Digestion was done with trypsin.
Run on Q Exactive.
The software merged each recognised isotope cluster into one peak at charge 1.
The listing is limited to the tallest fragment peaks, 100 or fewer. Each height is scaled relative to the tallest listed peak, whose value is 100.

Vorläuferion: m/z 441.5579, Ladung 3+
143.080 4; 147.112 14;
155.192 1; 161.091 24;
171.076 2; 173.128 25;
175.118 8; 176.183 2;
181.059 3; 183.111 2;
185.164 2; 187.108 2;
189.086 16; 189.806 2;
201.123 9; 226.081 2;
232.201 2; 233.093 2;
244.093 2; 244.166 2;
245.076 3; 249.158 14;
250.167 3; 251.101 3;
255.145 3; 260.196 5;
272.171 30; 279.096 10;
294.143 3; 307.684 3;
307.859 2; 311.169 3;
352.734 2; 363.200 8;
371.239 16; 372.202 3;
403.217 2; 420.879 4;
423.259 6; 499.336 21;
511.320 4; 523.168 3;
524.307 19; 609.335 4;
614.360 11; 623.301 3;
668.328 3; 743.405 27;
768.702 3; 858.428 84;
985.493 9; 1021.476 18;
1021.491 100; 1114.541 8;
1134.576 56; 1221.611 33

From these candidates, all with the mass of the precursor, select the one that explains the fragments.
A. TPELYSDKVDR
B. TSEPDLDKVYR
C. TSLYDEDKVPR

C fits best. Matched b and y ions: 2 for A, 5 for B and 14 for C.

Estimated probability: 99%
Fragment annotation: 175.12 y1 | 272.17 y2 | 371.24 y3 | 499.34 y4 | 250.17 y4 2+ | 614.36 y5 | 307.68 y5 2+ | 743.41 y6 | 372.20 y6 2+ | 858.43 y7 | 1021.49 y8 | 1134.58 y9 | 1221.61 y10 | 189.09 b2 | 255.15 y2-NH3 | 363.20 y6-H2O 2+ | 171.08 b2-H2O | 161.09 a2 | 173.13 int SL-CO | 183.11 int SL-H2O | 201.12 int SL | 245.08 int DE | 251.10 int YD-CO | 279.10 int YD | 523.17 int YDED